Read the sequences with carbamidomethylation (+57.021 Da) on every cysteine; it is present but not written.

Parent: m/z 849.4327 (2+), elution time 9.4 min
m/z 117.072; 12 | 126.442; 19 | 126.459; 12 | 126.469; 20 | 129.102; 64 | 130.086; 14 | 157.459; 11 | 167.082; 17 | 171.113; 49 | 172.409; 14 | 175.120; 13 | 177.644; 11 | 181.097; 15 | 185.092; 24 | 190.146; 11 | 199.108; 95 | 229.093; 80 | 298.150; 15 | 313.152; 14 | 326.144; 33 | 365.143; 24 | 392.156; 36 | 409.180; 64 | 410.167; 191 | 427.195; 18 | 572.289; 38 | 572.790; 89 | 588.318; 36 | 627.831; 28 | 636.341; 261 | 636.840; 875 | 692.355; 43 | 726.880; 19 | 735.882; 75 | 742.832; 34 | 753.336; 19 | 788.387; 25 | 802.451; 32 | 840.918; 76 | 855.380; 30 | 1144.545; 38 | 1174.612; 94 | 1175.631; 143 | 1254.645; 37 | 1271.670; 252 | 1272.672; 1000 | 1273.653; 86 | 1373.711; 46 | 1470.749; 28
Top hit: GGNPTPPTSSGSNAGLRK (prob. 90%)
Modified residues: none
Mass error: +0.9 ppm
Share of listed intensity explained: 30%
Backbone bonds with an ion: 5 of 17
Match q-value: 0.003
Organism: Sordaria macrospora
Precursor neutral mass: 1696.851 Da
Ions assigned: 636.341 (y13++) | 1271.670 (y13) | 410.167 (b5-NH3) | 1174.612 (y12) | 229.093 (b3) | 840.918 (prec-NH3++) | 409.180 (b5-H2O) | 129.102 (y1-H2O) | 1254.645 (y13-NH3) | 326.144 (b4) | 802.451 (y8) | 627.831 (y13-NH3++) | 726.880 (y15-NH3++) | 427.195 (b5) | 298.150 (a4) | 130.086 (y1-NH3) | 313.152 (int. NPT)

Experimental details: Biological source: Sordaria macrospora. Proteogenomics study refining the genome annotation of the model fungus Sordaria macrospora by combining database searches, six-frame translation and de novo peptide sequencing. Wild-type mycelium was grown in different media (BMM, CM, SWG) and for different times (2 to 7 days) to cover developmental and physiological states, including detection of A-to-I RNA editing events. Protein digestion was performed with trypsin.